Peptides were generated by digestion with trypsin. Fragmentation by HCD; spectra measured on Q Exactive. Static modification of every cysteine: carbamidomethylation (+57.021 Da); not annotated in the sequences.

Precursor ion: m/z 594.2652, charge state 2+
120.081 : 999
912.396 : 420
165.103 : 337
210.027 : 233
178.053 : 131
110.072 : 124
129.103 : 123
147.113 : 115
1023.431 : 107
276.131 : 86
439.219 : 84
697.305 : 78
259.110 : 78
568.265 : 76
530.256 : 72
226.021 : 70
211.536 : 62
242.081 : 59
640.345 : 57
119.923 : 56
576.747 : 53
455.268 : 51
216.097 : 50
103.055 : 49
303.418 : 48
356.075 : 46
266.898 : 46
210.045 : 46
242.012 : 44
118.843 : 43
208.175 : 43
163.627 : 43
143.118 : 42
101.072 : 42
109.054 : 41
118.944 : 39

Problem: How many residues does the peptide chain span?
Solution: The peptide has 9 residues.

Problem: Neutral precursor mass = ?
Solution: It comes to 1186.516 Da, via (m/z − 1.00728) × 2.

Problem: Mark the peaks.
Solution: 147.113 -> y(1) +K | 439.219 -> y(3) +YE | 568.265 -> y(4) +E | 697.305 -> y(5) +E | 912.396 -> y(7) +SQ | 276.131 -> b(2) +FQ | 129.103 -> y(1)-H2O | 1023.431 -> y(8)-NH3 | 259.110 -> b(2)-NH3 | 216.097 -> int(QS) | 101.072 -> imm(Q) | 120.081 -> imm(F)

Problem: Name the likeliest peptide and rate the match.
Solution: FQSQEEYEK
Estimated probability: 0.99